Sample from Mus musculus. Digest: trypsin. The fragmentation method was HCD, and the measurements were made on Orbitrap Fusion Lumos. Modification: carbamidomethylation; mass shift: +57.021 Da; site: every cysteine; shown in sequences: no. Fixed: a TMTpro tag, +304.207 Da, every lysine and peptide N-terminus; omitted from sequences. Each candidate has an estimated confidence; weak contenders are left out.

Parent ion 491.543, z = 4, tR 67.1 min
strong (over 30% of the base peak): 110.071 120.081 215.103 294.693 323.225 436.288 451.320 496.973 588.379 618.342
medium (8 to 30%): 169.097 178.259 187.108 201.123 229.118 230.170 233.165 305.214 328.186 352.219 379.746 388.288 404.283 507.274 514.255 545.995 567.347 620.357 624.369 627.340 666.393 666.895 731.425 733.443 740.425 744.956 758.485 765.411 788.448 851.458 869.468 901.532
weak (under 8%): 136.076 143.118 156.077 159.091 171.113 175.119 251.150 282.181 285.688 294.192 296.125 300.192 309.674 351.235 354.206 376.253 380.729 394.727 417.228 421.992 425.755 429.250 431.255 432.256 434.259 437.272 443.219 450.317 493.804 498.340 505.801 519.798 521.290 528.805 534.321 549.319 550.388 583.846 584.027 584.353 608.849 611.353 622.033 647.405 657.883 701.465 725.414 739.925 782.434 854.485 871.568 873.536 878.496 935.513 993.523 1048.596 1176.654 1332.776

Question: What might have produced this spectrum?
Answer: VDLFPTDIGLHK - very strong

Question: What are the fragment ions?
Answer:
mz,ion
451.320,y1
294.693,y2++
588.379,y2
120.081,Imm-F
436.288,y5++
110.071,Imm-H
758.485,y4
404.283,b1
379.746,y4++
305.214,whole tag
666.393,y9++
351.235,y3++
584.353,y8-H2O++ M+1
583.846,y8-H2O++
701.465,y3
871.568,y5
493.804,y6++
Probably co-isolated: SDIIILAMHR/3 at m/z 491.62, with y1 175.119, y3 443.219, b2 507.274, y4 514.255, b3 620.357, y5 627.340, b4 733.443, y6 740.425